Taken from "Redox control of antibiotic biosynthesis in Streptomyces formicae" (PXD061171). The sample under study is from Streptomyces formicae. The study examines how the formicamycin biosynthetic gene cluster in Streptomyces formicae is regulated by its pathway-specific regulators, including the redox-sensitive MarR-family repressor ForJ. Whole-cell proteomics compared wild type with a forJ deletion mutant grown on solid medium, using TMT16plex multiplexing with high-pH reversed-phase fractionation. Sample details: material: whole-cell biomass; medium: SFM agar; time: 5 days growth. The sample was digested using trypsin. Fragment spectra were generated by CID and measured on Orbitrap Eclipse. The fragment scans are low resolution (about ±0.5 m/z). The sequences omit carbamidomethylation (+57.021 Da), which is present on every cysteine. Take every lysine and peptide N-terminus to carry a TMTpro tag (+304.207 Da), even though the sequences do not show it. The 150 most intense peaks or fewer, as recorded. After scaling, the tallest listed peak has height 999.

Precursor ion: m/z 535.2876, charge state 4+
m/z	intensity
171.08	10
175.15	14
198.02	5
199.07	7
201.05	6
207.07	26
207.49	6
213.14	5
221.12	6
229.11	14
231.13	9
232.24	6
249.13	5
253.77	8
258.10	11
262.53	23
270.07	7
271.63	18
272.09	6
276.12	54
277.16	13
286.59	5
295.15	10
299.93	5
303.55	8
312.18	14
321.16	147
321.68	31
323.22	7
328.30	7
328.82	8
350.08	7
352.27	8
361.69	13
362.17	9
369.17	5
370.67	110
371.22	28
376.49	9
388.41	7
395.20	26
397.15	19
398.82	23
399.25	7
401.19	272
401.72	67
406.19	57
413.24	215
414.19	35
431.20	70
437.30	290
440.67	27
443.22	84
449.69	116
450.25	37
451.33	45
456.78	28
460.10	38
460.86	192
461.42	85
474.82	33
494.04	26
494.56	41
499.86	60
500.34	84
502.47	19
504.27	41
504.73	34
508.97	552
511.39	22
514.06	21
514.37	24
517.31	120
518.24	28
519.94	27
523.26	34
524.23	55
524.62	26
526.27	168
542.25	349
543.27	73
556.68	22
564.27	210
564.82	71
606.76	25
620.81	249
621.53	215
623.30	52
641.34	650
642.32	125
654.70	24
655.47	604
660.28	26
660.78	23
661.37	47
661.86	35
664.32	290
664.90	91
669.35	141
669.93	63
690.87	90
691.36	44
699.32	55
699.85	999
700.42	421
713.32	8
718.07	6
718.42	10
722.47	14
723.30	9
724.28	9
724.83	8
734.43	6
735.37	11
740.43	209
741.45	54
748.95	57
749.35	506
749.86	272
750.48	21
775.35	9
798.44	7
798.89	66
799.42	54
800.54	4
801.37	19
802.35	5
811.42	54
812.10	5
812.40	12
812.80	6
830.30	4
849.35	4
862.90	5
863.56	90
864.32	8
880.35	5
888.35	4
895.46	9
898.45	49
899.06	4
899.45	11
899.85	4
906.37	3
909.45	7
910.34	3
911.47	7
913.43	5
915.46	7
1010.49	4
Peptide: RQPDGPDGLSAVVEHTR (99%)
Molecular formula: C84[13C]7H149N27[15N]2O30
Theoretical neutral mass: 2137.1201 Da
Error: +0.6 ppm
Share of listed intensity explained: 59%
Bond coverage: 11 of 16
From protein: Malto-oligosyltrehalose trehalohydrolase (KY5_6305c, A0A291QIP3)
Location: 63-79
Protein's organism: Streptomyces formicae
Observed mass: 2137.121 Da
Order not shown by the fragments: P3-D4, G5-G8, T16-R17
Identified fragments:
276.12,y2 +TR
413.24,y3 +H
542.25,y4 +E
641.34,y5 +V
321.16,y5 2+
740.43,y6 +V
370.67,y6 2+
811.42,y7 +A
898.45,y8 +S
449.69,y8 2+
669.35,y13 2+
517.31,y15 3+ +PD
461.42,b1 +R
401.19,b4 2+ +QPD
564.27,b8 2+
620.81,b9 2+ +L
664.32,b10 2+ +S
699.85,b11 2+ +A
749.35,b12 2+ +V
798.89,b13 2+ +V
863.56,b14 2+ +E
524.23,y4-H2O
623.30,y5-H2O
690.87,b11-H2O 2+
526.27,y10-NH3 2+ or y10-H2O 2+
655.47,b16 3+ or b10-H2O 2+
414.19,y3 iso1
543.27,y4 iso1
642.32,y5 iso1
741.45,y6 iso1